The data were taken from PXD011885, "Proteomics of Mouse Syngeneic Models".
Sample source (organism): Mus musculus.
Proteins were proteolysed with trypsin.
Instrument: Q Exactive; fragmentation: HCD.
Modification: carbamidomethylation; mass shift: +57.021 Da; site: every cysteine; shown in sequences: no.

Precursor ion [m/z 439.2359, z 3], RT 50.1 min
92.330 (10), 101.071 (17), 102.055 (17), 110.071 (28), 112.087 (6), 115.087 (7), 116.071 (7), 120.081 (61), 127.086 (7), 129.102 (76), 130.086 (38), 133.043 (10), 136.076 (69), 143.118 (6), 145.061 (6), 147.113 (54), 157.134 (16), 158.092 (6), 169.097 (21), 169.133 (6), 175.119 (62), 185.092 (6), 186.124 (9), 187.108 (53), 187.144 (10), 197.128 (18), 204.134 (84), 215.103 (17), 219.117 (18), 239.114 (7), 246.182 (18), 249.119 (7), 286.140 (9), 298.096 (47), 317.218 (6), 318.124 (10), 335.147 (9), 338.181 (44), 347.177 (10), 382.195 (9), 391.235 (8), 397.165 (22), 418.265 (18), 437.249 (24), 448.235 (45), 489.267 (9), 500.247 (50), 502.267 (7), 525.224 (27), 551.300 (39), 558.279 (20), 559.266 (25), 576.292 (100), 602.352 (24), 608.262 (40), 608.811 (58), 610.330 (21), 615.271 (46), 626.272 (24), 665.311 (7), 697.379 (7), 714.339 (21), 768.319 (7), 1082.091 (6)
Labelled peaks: 147.113: y1 | 204.134: y2 | 317.218: y3 | 418.265: y4 | 602.352: y6 | 551.300: y10^2 | 608.811: y11^2 | 215.103: b2 | 714.339: b6 | 129.102: y1-H2O | 130.086: y1-NH3 | 186.124: y2-H2O | 576.292: b11-H2O^2 | 187.108: a2 | 286.140: int PST | 500.247: int DVRE | 102.055: immonium E | 112.087: immonium R-NH3
Proposed peptide: VDVREDPSTLGK (firm, 99%)
Modified residues: none
Elemental formula: C55H94N16O21
Theoretical neutral mass: 1314.6779 Da
Mass error: +6.0 ppm
Intensity explained: 43%
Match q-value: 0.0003
Protein's organism: Mus musculus